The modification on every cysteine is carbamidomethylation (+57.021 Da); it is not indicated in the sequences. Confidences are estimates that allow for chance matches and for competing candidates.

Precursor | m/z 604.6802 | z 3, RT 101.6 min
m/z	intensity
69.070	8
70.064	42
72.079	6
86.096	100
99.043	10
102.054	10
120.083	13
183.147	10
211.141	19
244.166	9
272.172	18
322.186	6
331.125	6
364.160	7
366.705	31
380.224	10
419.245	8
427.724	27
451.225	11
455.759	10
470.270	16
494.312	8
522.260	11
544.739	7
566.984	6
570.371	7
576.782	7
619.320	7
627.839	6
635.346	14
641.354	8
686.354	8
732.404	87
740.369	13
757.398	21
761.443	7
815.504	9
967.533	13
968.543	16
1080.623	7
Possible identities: {"[+43.0058]-LWAKSGAPLIPLAEFR": "60%", "LWAK[+43.0058]SGAPLIPLAEFR": "20%"}
Observed mass: 1811.019 Da
Labelled peaks under the best match: 70.064 is immonium P, 86.096 is immonium L/I, 102.054 is immonium E, 120.083 is immonium F, 322.186 is y2, 366.705 is y6++, 427.724 is b8++, 451.225 is y3, 522.260 is y4, 635.346 is y5, 686.354 is b6, 732.404 is y6, 740.369 is b7-NH3, 757.398 is b7, 967.533 is b9, 968.543 is b9 isotope, 1080.623 is b10

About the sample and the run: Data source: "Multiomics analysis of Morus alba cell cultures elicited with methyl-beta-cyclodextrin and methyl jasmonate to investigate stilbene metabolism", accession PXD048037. The sample is from Morus alba. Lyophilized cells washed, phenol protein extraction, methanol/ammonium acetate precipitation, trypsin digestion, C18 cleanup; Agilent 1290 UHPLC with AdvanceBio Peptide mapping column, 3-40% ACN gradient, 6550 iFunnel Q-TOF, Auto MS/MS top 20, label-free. The protease used was trypsin. The instrument in this experiment was 6550 iFunnel Q-TOF LC/MS; ions were fragmented by CID.